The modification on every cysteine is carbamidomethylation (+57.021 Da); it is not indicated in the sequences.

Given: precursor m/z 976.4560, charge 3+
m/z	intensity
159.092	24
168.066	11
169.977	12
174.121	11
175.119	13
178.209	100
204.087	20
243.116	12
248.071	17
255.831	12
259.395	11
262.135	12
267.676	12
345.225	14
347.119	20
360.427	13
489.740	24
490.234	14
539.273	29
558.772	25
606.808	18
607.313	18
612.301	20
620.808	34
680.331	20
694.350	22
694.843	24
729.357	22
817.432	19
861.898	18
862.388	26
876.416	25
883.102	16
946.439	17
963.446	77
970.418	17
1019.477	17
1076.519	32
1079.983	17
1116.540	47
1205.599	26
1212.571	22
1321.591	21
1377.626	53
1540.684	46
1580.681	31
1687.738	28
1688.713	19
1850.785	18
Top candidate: KNRPANHCVYFYGDEISFSCHGIR
Confidence: 99%
Molecular formula: C128H187N39O37S2
Monoisotopic mass: 2926.3392 Da
Share of listed intensity explained: 40%
Bond coverage: 12 of 23
Peak identities:
175.119: y1
248.071: internal SC
345.225: y3
489.740: b8++
539.273: b9++
612.301: b10-NH3++
620.808: b10++
694.350: b11++
729.357: y6
861.898: b14++
876.416: y7
963.446: y8
1076.519: y9
1377.626: y12
1540.684: y13
1687.738: y14

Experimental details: Organism of origin: Macaca mulatta. Recorded for this sample: material: depleted plasma; health: cortical injury of primary motor cortex; time: 14 days after injury (before second infusion). The protease used was trypsin. The mass spectrometer used was Orbitrap Fusion Lumos, with HCD as the fragmentation method.